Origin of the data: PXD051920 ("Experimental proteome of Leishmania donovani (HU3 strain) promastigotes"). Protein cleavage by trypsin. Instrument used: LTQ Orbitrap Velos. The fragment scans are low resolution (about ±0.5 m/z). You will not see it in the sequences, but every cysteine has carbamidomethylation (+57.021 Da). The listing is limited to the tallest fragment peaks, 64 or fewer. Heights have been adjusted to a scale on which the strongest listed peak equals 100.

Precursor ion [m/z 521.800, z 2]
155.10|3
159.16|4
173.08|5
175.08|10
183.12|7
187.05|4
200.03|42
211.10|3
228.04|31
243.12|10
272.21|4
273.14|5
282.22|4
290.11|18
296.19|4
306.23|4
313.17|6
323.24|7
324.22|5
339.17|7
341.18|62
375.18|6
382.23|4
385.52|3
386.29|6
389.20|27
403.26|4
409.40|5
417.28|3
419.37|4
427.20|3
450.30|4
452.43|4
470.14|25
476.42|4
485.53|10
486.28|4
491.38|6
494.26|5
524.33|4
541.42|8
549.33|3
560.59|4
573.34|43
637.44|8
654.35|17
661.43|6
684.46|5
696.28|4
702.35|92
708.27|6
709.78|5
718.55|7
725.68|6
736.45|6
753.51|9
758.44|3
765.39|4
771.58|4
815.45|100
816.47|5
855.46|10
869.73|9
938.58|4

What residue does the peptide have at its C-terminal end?
R (arginine).

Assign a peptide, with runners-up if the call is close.
NLLEALVDR
Posterior probability: 0.99

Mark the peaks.
y1: 175.08
a2: 200.03
b2-NH3: 211.10
b2: 228.04
y4-H2O^2 or y4-NH3^2: 243.12
y2-NH3: 273.14
y2: 290.11
a3: 313.17
b3-H2O: 323.24
b3: 341.18
y3: 389.20
b4: 470.14
b5-NH3: 524.33
b5: 541.42
y5: 573.34
b6-NH3: 637.44
b6: 654.35
y6: 702.35
b7-NH3: 736.45
b7: 753.51
y7: 815.45
y7 13C: 816.47

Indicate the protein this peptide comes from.
Autophagy-related_protein_24/GeneDB:LmjF.35.2420 (CGC20_15485, A0A504X805), residues 226 to 234 (shared; other genes: 1).

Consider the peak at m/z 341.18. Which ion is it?
m/z 341.18, ion b3, the first 3 residues (NLL), charge 1+.